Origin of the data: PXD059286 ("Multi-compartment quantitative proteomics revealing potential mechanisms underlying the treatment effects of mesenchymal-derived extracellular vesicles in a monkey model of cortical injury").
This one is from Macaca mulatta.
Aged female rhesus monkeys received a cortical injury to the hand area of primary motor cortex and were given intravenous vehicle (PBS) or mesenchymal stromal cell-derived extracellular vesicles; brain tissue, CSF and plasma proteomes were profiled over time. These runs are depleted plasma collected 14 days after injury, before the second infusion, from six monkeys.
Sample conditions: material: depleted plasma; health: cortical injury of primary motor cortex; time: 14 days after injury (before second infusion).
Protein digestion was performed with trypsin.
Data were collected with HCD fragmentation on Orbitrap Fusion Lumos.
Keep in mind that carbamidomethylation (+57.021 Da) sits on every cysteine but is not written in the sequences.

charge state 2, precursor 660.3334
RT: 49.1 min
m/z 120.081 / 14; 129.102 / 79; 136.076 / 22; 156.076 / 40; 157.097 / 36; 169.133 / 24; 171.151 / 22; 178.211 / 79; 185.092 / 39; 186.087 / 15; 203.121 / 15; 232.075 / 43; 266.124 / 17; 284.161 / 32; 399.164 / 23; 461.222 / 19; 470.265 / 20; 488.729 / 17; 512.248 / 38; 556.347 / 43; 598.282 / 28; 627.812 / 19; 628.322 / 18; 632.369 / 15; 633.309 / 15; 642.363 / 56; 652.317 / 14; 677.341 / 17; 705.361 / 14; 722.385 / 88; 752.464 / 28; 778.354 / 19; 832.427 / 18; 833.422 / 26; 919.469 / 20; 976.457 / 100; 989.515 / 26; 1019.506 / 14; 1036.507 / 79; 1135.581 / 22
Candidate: SPVGEQPILNEH [very high, 99%]
Modifications: none
Chemical formula: C57H90N16O20
Theoretical neutral mass: 1318.6517 Da
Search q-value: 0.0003
Termini: one end was not made by the enzyme
Fragment ions: 156.076 = y1, 399.164 = y3, 512.248 = y4, 722.385 = y6, 1036.507 = y9, 1135.581 = y10, 185.092 = b2, 284.161 = b3, 598.282 = b6, 705.361 = y6-NH3, 832.427 = y7-H2O, 833.422 = y7-NH3, 157.097 = a2, 470.265 = internal ILNE